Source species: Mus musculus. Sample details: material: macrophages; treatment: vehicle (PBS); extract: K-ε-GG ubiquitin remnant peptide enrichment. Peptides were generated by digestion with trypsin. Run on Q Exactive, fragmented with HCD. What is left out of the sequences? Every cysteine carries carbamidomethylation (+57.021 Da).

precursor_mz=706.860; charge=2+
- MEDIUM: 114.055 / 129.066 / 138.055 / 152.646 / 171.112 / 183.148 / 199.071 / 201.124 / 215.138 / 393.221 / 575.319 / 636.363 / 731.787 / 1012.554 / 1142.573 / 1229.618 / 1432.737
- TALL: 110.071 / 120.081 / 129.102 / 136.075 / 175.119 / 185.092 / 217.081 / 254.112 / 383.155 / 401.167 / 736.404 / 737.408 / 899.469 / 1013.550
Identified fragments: y1 +R 175.119, y3 +FA 393.221, y5 +TK[GG] 736.404, y6 +Y 899.469, y7 +L 1012.554, b1 +[Acetyl]-A 114.055, b2 +A 185.092, b4 +SE 401.167, b3-H2O 254.112, b4-H2O 383.155, int SE-H2O 199.071, int SE 217.081, imm. F 120.081, imm. Y 136.075
Shortlist:
1) [Acetyl]-AASELYTK[GG]FAR: almost certain, 99%
Modified residues: acetylation on the N-terminus and a diglycine remnant of ubiquitin on K8 | Explained intensity: 63% | Bonds covered: 7 of 10 | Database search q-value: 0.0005 | Protein: Unconventional myosin-Va (Myo5a, Q99104) | Location: 2-12 | Protein's organism: Mus musculus